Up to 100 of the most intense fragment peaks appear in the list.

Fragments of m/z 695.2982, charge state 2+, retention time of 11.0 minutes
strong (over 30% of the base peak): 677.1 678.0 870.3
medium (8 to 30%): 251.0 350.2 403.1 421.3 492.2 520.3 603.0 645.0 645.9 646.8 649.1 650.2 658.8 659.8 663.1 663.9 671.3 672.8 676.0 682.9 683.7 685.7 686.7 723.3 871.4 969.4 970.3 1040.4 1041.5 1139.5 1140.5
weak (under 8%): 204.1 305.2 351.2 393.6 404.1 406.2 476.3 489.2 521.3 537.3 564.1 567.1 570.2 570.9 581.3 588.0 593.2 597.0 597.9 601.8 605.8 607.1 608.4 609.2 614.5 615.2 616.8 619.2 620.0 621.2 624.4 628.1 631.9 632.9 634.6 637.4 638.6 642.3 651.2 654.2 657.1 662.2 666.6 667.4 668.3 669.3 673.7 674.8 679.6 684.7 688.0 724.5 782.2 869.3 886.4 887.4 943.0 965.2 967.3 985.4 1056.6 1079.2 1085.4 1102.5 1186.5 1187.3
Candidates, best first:
- SM[Dioxidation]VAVM[Oxidation]DSDTTGK, 90%
Formula: C53H92N14O25S2; Theoretical neutral mass: 1388.5799 Da; Mass error: +1.4 ppm; Backbone bonds with an ion: 10 of 12; From protein: Calpain small subunit 1 (CAPNS1, P04632); Residues whose order the peaks leave open: S1-M2, G12-K13
Peaks accounted for:
| m/z | ion |
|---|---|
| 204.1 | y2 |
| 251.0 | b2 |
| 305.2 | y3 |
| 350.2 | b3 |
| 351.2 | b3 iso1 |
| 403.1 | b4-H2O |
| 406.2 | y4 |
| 421.3 | b4 |
| 492.2 | a5 |
| 520.3 | b5 |
| 667.4 | b6 |
| 723.3 | y7 |
| 782.2 | b7 |
| 869.3 | b8 |
| 870.3 | y8 |
| 871.4 | y8 iso1 |
| 969.4 | y9 |
| 970.3 | y9 iso1 |
| 1040.4 | y10 |
| 1041.5 | y10 iso1 |
| 1085.4 | b10 |
| 1139.5 | y11 |
| 1186.5 | b11 |
| 1187.3 | b11 iso1 |

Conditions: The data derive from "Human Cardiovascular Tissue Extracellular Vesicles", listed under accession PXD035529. The study characterises the proteome of tissue-entrapped extracellular vesicles from human cardiovascular tissues to understand their role in vascular and valvular calcification. Vesicles were isolated from carotid arteries (endarterectomy tissue) and aortic valves, both normal and diseased, by enzymatic digestion, serial ultracentrifugation and density-gradient separation. Enzyme: trypsin. The peptide ions were fragmented by CID; the mass spectrometer was Orbitrap Fusion Lumos. Fragment m/z values are accurate only to about 0.5.